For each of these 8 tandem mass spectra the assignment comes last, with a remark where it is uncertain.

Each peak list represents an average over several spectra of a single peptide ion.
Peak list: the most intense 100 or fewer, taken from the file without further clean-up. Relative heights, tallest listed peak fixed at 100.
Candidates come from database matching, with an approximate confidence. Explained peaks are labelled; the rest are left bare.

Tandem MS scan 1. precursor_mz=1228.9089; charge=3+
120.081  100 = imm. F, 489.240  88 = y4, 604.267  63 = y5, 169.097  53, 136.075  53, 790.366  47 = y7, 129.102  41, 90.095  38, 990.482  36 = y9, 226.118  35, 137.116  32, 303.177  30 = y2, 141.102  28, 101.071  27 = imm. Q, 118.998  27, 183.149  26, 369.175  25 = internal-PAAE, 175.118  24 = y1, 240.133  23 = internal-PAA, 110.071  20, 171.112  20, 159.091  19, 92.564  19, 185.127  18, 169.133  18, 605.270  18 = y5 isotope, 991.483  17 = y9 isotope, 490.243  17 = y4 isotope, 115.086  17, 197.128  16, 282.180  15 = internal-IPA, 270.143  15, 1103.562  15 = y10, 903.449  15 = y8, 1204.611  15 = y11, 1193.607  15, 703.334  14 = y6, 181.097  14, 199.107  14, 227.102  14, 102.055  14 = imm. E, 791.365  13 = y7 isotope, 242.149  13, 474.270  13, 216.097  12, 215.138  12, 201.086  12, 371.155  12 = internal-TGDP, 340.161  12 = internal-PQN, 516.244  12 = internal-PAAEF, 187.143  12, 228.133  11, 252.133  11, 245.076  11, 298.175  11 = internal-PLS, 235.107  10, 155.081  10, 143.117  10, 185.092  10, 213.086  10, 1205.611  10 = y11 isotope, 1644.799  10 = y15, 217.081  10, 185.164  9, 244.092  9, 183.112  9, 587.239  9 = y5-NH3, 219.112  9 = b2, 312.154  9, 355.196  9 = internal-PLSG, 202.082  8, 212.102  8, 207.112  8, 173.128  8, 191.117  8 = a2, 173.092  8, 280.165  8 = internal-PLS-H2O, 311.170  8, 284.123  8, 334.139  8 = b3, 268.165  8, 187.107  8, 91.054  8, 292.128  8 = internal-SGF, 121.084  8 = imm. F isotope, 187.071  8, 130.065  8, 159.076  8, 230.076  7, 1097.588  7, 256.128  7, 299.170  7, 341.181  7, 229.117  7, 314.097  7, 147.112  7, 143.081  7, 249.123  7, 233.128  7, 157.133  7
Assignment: AFDNSCPLSGFIPAAEFTGDPQNTTLSLSVN(+0.98)GEQR, high
Theoretical neutral mass: 3683.7050 Da | Bond coverage: 13 of 34 | From protein: Oxaloacetate tautomerase YcgM (ycgM, P76004)

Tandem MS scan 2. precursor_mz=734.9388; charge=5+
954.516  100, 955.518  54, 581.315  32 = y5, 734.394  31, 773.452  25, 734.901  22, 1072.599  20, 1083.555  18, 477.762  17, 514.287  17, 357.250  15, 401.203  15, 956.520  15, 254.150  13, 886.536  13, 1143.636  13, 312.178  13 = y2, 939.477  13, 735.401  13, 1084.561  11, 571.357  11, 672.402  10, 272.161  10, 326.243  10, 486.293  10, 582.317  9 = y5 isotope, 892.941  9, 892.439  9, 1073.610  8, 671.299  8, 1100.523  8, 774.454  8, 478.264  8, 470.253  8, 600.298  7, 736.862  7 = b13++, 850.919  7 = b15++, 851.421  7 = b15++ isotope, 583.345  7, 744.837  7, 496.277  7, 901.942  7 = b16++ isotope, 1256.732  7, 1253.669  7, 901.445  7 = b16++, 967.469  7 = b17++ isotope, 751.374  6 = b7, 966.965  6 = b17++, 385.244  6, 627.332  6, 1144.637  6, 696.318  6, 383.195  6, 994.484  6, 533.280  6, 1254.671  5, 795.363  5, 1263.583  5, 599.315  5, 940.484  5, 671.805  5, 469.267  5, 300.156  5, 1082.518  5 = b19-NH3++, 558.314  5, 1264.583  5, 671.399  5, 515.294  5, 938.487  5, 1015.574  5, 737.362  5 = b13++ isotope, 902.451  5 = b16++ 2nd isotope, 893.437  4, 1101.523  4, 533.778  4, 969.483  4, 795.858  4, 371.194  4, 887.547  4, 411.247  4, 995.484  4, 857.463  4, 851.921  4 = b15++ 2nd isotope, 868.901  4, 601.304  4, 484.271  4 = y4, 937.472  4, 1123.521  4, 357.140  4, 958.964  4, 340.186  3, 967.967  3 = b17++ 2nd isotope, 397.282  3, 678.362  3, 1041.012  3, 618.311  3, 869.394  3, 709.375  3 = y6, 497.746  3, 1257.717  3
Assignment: ANISVHEPRQPQDIDTMFTFSMEGN(+0.98)N(+0.98)QPTAHR, moderate

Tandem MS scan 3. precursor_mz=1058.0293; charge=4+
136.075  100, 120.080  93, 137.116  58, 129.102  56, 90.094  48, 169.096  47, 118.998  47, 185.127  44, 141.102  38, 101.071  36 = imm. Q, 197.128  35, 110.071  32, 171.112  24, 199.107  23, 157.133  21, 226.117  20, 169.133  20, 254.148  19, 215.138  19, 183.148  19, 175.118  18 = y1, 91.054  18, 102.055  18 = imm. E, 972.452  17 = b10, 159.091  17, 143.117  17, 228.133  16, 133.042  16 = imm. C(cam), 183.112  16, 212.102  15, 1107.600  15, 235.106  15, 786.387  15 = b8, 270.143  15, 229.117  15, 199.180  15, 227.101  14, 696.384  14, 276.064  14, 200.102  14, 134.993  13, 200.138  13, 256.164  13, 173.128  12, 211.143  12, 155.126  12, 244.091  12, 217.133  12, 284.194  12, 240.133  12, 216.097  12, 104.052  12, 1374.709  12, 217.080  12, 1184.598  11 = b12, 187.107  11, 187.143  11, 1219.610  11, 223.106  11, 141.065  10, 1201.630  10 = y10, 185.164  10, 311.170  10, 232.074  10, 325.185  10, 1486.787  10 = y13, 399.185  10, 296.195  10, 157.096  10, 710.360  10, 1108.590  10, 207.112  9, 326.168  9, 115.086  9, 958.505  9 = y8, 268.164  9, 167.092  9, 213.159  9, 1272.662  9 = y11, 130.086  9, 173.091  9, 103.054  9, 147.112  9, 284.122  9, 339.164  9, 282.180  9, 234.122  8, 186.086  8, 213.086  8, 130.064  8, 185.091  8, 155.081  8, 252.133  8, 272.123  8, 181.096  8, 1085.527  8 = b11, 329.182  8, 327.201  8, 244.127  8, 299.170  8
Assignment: ACIAGRVN(+0.98)GELVDAC(+57.02)DLIEN(+0.98)DAQLSIITAKDEEGLEIIR, high
Theoretical neutral mass: 4228.0879 Da | Bond coverage: 9 of 38 | From protein: Threonine--tRNA ligase (thrS, P0A8M3)

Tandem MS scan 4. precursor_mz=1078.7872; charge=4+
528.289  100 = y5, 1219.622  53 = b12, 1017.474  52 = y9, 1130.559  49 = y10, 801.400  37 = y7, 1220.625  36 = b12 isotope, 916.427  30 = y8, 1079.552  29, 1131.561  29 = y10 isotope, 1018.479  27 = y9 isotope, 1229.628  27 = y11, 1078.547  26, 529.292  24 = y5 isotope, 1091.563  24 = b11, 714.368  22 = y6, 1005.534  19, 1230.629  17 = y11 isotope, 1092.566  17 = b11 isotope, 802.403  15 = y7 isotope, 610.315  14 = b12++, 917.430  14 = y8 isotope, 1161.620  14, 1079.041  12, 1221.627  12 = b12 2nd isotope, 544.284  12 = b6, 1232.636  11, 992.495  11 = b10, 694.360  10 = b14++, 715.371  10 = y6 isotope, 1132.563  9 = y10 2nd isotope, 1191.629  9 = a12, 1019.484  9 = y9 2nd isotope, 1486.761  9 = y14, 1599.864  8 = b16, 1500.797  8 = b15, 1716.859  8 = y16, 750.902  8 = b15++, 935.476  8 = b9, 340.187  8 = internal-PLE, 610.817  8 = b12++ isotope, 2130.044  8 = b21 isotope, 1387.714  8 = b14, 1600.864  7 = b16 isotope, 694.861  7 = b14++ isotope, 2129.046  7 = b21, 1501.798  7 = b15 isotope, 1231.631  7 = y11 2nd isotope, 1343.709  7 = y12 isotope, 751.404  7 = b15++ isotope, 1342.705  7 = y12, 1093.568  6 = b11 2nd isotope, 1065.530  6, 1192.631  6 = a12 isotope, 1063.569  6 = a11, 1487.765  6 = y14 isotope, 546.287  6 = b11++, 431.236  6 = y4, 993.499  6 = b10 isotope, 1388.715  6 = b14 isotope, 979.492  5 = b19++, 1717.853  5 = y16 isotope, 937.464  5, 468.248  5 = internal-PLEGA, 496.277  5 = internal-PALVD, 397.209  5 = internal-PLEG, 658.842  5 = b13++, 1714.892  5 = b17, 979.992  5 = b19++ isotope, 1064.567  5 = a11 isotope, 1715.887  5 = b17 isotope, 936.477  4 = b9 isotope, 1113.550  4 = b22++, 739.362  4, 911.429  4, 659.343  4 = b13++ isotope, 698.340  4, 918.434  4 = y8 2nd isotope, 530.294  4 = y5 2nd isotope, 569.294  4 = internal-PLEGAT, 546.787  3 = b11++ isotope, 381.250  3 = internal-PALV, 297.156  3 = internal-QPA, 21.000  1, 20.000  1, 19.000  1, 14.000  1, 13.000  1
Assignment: AGSATRPFFGVQPALVDNEGNPLEGATEGSLVITDSWPGQAR, very high
Theoretical neutral mass: 4311.1196 Da | Bond coverage: 24 of 41 | From protein: Acetyl-coenzyme A synthetase (acs, P27550)

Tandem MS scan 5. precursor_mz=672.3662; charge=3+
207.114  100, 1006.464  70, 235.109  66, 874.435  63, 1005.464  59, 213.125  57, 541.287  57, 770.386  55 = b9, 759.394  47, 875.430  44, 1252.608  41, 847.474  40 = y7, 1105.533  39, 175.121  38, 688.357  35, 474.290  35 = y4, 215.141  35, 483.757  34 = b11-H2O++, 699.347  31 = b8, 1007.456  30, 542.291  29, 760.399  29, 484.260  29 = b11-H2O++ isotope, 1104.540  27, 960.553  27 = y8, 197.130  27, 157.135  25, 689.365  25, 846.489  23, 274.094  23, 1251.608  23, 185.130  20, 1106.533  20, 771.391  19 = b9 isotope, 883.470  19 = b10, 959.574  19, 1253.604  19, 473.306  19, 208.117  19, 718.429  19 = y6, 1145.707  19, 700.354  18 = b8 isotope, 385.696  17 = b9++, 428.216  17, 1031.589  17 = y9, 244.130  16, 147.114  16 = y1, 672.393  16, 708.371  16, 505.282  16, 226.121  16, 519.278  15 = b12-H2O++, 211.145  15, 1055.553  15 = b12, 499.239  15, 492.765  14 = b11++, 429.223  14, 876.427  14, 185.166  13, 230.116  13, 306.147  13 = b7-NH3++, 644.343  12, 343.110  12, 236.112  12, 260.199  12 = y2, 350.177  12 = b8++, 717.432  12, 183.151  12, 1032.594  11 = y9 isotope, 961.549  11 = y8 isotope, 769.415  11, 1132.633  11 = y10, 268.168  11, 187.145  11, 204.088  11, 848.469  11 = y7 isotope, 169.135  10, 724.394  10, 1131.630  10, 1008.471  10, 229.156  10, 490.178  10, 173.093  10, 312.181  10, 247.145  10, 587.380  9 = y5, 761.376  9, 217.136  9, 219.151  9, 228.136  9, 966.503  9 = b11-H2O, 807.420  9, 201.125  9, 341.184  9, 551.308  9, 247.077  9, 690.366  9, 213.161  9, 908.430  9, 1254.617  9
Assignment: AGNKGAEAALTALEMIN(+0.98)VLK, very high
Theoretical neutral mass: 2014.0769 Da | Bond coverage: 11 of 19 | From protein: 6,7-dimethyl-8-ribityllumazine synthase (ribE, P61714)

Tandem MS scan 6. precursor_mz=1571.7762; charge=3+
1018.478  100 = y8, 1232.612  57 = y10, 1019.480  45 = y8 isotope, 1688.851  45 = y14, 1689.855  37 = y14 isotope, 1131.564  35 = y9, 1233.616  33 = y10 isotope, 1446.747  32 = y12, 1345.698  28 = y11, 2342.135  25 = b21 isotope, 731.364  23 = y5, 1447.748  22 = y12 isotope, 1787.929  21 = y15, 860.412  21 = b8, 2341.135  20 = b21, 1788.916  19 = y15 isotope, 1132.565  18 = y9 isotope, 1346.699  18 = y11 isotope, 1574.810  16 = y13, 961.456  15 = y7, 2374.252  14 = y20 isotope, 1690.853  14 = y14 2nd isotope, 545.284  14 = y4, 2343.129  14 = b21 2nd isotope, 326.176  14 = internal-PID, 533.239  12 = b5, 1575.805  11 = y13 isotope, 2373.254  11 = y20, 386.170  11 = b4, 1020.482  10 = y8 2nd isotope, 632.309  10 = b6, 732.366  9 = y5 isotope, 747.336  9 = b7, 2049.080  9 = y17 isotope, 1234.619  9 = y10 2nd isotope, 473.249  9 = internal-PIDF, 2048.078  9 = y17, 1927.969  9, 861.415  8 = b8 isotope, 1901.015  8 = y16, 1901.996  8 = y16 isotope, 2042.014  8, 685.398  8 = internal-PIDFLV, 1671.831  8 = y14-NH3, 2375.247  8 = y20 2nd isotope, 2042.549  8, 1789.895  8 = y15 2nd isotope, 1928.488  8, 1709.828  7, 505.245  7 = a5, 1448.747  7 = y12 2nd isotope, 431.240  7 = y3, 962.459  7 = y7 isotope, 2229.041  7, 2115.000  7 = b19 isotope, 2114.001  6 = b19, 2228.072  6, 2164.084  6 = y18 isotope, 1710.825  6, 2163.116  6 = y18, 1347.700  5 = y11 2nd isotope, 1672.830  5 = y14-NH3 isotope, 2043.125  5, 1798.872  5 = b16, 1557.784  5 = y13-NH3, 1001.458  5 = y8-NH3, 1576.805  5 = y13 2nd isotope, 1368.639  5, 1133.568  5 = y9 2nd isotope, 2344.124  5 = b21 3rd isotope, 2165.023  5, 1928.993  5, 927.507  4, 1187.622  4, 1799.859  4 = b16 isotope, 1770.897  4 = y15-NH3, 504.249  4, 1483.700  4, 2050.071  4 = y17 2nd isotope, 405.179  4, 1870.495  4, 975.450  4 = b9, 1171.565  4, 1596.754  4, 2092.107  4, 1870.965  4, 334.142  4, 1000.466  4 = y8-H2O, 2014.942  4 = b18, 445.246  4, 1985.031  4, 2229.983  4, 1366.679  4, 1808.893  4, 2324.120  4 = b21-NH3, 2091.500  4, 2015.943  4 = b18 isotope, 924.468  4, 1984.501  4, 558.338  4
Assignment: AAQDFVDIDLDDVMLHSEVNLPIDFLVNQTLTLGTEWNQQR, very high
Theoretical neutral mass: 4712.3068 Da | Bond coverage: 25 of 40

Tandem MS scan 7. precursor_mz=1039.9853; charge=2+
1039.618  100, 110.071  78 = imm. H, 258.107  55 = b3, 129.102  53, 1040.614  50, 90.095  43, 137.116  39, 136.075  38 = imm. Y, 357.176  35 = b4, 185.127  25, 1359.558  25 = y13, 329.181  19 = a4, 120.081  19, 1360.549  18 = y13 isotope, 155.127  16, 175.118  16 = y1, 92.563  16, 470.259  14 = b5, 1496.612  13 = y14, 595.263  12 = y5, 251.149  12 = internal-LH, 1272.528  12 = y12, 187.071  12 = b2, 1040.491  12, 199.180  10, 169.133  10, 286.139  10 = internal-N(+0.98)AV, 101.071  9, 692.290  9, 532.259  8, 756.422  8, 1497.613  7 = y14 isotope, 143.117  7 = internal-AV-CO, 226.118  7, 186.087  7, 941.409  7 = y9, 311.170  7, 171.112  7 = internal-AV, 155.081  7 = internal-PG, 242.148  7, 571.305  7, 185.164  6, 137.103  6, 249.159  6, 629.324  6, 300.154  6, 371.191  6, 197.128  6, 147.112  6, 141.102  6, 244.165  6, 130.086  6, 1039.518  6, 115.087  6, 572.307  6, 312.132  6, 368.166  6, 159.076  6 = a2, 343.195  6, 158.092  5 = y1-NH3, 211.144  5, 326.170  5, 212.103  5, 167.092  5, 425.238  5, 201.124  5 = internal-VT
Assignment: AN(+0.98)AVLLHSCEVTSGTPGCYR, very high
Theoretical neutral mass: 2077.9561 Da | Bond coverage: 10 of 19 | From protein: Outer membrane lipoprotein RcsF (rcsF, P69411)

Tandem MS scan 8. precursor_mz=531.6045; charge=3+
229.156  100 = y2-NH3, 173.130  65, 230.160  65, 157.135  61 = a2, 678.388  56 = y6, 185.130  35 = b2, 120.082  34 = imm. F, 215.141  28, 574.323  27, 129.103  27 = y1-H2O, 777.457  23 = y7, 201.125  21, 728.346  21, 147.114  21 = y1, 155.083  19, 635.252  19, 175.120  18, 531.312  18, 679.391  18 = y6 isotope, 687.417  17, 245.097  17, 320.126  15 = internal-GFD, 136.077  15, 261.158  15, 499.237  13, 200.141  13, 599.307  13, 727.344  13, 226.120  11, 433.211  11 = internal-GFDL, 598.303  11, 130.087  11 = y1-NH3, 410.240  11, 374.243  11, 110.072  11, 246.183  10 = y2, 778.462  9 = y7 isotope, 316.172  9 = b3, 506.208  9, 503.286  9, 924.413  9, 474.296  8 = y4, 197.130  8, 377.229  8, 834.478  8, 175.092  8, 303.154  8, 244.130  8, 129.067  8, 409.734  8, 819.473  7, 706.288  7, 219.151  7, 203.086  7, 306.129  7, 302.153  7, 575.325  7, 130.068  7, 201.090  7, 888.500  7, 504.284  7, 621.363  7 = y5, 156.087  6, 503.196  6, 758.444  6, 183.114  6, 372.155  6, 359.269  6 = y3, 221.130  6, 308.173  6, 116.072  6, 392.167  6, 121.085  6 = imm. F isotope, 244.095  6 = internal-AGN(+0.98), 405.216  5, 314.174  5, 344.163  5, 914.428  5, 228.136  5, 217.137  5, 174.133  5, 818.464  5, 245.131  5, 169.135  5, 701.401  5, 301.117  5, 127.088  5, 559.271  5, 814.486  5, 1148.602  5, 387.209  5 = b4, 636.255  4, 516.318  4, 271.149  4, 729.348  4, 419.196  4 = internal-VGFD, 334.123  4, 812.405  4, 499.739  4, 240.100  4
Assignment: ALMAGN(+0.98)EQVGFDLVK, very high
Theoretical neutral mass: 1591.7916 Da | Bond coverage: 10 of 14 | From protein: Deoxyribose-phosphate aldolase (deoC, P0A6L0)

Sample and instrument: Sample: Escherichia coli. The data were collected using HCD fragmentation.